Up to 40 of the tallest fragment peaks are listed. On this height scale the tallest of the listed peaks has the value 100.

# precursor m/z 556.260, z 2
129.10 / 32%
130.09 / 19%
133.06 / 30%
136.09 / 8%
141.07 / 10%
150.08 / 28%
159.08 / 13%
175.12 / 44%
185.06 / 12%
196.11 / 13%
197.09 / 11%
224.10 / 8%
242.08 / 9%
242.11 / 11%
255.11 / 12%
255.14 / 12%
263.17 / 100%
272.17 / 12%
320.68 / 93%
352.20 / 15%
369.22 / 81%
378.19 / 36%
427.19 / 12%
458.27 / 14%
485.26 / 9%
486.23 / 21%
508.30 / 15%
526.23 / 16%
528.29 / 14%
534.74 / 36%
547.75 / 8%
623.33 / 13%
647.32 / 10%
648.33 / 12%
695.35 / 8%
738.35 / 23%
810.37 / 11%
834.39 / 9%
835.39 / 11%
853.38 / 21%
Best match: [+26.0157]-NTDDDRPPR [good]
Modified residues: an acetaldehyde adduct on the N-terminus
Theoretical neutral mass: 1110.5054 Da
Explained intensity: 61%
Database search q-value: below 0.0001
Neutral mass: 1110.505 Da
Fragment matches: 175.12 [y1], 272.17 [y2], 369.22 [y3], 263.17 [y4++], 320.68 [y5++], 378.19 [y6++], 486.23 [y8++], 141.07 [b1], 242.11 [b2], 255.14 [y2-NH3], 352.20 [y3-NH3], 508.30 [y4-NH3], 623.33 [y5-NH3], 738.35 [y6-NH3], 853.38 [y7-NH3], 427.19 [y7-NH3++], 224.10 [b2-H2O], 547.75 [parent-NH3++]

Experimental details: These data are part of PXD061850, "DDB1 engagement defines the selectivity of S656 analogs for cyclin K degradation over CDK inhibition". This sample is of Homo sapiens origin. The study characterises S656, a molecular glue degrader that drives CRL4-dependent degradation of cyclin K, found in a phenotypic screen of primary acute myeloid leukemia specimens. Whole-proteome mass spectrometry compared OCI-AML5 cells treated for 5 hours with 8 µM S656 or DMSO vehicle in biological triplicate. Recorded for this sample: strain: OCI-AML5; material: cells. The protease used was trypsin. Instrument: Q Exactive HF; fragmentation: HCD.